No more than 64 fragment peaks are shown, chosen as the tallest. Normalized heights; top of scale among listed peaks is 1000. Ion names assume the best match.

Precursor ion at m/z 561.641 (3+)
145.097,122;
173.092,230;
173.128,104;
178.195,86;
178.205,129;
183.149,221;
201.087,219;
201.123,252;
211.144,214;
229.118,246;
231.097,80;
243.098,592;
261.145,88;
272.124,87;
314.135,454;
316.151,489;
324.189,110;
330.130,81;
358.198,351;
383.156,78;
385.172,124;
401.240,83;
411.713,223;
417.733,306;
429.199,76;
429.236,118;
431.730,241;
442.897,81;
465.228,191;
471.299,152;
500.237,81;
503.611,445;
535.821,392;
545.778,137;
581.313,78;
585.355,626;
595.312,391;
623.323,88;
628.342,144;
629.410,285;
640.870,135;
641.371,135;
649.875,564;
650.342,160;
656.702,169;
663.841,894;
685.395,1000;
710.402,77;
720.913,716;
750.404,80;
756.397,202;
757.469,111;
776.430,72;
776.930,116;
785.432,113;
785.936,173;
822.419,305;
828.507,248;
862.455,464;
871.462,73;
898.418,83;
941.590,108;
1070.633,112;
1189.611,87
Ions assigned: 629.410 y5 | 757.469 y6 +Q | 828.507 y7 +A | 941.590 y8 +I | 471.299 y8²⁺ | 1070.633 y9 +E | 535.821 y9²⁺ | 585.355 y10²⁺ +V | 649.875 y11²⁺ +E | 685.395 y12²⁺ +A | 720.913 y13²⁺ +A | 785.432 y14²⁺ +E | 243.098 b2 +(+42.01)-AE | 314.135 b3 +A | 385.172 b4 +A | 640.870 y11-H2O²⁺ | 776.430 y14-H2O²⁺ | 201.087 internal EA | 201.123 internal EV-CO | 229.118 internal EV | 272.124 internal EAA | 429.199 internal AEVE | 641.371 y11-H2O²⁺ 13C | 776.930 y14-H2O²⁺ 13C | 785.936 y14²⁺ 13C
Possible identities:
1. (+42.01)-AEAAEVEIAQPKKRT, probability 0.99
PTMs: acetylation on the N-terminus
Elemental formula: C72H123N21O25
Theoretical neutral mass: 1681.8999 Da
Share of listed intensity explained: 48%
Backbone bonds with an ion: 10 of 14
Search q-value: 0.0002
Protein: 40S ribosomal protein S15 (LOC112289623, A0A2K1JQ26)
Measured neutral mass: 1681.901 Da
Residues the ladder does not order: P11-T15
Likely interfering peptide: TAAERVPHPMVHPLE [z=3] - 173.092 b2 | 261.145 y2 | 358.198 y3 | 628.342 b6 | 822.419 y7 | 862.455 b8 | 1189.611 b11

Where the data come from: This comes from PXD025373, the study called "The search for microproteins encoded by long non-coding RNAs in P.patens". Sample organism: Physcomitrium patens. Which protease was used? None; the peptides were measured undigested. Acquisition details: instrument Q Exactive HF, fragmentation HCD.